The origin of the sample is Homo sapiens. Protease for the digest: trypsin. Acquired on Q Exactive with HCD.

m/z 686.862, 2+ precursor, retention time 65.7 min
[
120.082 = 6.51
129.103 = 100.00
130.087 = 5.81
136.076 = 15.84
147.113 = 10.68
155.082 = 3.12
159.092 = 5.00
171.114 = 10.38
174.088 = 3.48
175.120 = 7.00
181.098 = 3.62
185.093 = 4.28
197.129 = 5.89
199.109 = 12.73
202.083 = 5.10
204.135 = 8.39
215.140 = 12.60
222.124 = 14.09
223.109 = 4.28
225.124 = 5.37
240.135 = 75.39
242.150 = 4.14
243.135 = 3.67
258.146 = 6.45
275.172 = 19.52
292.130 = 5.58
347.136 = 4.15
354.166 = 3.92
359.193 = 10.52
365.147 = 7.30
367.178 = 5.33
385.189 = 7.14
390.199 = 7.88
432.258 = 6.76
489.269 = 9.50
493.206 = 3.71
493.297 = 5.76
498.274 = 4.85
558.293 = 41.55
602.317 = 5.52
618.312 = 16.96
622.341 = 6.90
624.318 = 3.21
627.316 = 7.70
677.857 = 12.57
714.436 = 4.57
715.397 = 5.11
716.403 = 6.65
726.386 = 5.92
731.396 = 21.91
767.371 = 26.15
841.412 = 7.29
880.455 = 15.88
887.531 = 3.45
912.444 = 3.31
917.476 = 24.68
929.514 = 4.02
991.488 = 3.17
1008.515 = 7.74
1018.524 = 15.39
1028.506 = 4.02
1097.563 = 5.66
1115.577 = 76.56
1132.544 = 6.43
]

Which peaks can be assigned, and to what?
175.120 y1 | 489.269 y4 | 618.312 y5 | 731.396 y6 | 1018.524 y8 | 1115.577 y9 | 558.293 y9 2+ | 258.146 b2 | 1097.563 y9-H2O | 240.135 b2-H2O | 624.318 b5-H2O | 677.857 precursor-H2O 2+ | 159.092 immonium W

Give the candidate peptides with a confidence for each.
  KEPWTIESQVR	good, 85%

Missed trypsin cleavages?
Missed cleavage count: 1; located after K1.

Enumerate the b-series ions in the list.
b2.

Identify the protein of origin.
Isoform 4 of Zinc finger protein 415 (ZNF415, Q09FC8-4), residues 6 to 16.